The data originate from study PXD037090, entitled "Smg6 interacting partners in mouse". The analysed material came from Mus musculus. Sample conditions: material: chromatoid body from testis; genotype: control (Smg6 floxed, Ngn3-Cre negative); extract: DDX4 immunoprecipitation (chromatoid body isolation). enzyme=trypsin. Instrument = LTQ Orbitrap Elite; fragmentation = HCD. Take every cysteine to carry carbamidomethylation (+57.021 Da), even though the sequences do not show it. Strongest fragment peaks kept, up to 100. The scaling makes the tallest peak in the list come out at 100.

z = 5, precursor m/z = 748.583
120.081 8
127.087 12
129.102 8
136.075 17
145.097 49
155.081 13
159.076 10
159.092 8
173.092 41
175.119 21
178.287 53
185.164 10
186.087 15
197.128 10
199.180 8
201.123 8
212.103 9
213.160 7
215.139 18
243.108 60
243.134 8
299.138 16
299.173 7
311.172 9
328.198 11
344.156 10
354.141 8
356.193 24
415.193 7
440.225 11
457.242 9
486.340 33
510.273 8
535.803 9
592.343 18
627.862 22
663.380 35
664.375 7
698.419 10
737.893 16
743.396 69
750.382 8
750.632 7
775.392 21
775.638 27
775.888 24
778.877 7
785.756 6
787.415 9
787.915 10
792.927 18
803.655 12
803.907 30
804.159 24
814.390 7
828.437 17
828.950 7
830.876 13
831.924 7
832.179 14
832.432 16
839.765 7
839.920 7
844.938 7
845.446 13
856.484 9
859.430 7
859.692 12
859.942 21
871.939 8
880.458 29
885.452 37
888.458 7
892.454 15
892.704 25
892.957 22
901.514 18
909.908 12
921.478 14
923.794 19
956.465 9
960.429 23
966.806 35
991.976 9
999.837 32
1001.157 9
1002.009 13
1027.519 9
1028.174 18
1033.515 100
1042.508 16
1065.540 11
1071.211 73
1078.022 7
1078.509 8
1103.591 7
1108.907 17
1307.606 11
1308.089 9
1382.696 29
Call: ATGGQIITVEDHYREGGIGEAVCAAISREPDIVVR 99%
Monoisotopic mass: 3737.8795 Da
Intensity explained: 52%
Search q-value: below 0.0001
From protein: Transketolase-like protein 2 (Tktl2, Q9D4D4)
Taxon: Mus musculus
Neutral mass: 3737.879 Da
Explained peaks: 136.075 = immonium Y, 145.097 = a2, 155.081 = b2-18, 159.076 = int(TG), 173.092 = b2, 175.119 = y1, 185.164 = int(IV-28), 186.087 = int(GQ), 197.128 = int(IT-18), 201.123 = int(TV), 212.103 = b3-18, 213.160 = int(IV), 215.139 = int(IT), 243.108 = int(GGQ), 299.173 = int(GQI), 344.156 = int(TGGQ), 356.193 = int(GGQI), 415.193 = b5, 486.340 = y4, 510.273 = b6-18, 535.803 = y9^2, 592.343 = y10^2, 627.862 = y11^2, 663.380 = y12^2, 698.419 = y6, 743.396 = y13^2, 792.927 = y14^2, 839.765 = y23^3, 885.452 = y24^3, 921.478 = y17^2, 923.794 = y25^3, 966.806 = y26^3, 999.837 = y27^3, 1033.515 = y28^3, 1042.508 = b20^2, 1071.211 = y29^3, 1078.022 = b21^2, 1108.907 = y30^3